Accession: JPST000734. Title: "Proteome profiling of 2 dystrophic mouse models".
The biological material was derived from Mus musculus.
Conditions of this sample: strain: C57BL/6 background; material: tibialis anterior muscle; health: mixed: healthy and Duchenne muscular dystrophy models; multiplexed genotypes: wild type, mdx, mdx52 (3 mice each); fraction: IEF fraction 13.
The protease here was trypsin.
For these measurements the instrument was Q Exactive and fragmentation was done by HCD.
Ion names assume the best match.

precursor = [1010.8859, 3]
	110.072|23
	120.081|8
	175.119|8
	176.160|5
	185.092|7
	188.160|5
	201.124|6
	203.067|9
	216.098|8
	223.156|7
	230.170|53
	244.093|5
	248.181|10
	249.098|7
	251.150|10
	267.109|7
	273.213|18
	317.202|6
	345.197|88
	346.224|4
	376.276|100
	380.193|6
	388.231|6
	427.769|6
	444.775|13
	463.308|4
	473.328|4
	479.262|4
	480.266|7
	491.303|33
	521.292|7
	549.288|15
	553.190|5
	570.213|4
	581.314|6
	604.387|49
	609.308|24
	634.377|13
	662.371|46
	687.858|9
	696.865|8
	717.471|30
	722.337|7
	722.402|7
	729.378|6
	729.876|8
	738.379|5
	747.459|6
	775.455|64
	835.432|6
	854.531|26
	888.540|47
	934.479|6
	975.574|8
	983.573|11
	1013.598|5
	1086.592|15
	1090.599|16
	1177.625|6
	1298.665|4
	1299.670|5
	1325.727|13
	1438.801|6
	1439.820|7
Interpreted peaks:
- 110.07: imm. H
- 120.08: imm. F
- 201.12: LS internal
- 203.07: SD internal
- 216.10: NT internal
- 223.16: HL-CO internal
- 230.17: tag ion
- 244.09: GGE internal
- 249.10: EH-H2O internal
- 251.15: HL internal
- 267.11: EH internal
- 317.20: a_1
- 345.20: b_1
- 376.28: y_1
- 380.19: EHL internal
- 427.77: y_5++
- 479.26: VEHL internal
- 491.30: y_2
- 521.29: a_3
- 549.29: b_3
- 604.39: y_3
- 634.38: a_4
- 662.37: b_4
- 717.47: y_4
- 747.46: a_5
- 775.46: b_5
- 854.53: y_5
- 888.54: b_6
- 975.57: b_7
- 983.57: y_6
- 1090.60: b_8
- 1177.63: b_9
- 1325.73: y_10
- 1438.80: y_11
Leading candidate: [TMT6plex]-N[Deamidated]GFLLLSDSNTTVLGGEVEHLIDK[TMT6plex] [confident]
Mods: a TMT 6/10/11-plex tag on the N-terminus, deamidation on N1 and a TMT 6/10/11-plex tag on K24
Formula: C129[13C]8H222N30[15N]2O44
Monoisotopic mass: 3029.6327 Da
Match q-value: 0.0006
Protein: Tudor domain-containing protein 3 (Tdrd3, Q91W18)
Protein's organism: Mus musculus
Measured neutral mass: 3029.636 Da
Residues whose order the peaks leave open: G2-F3, N10-V13, G15-V18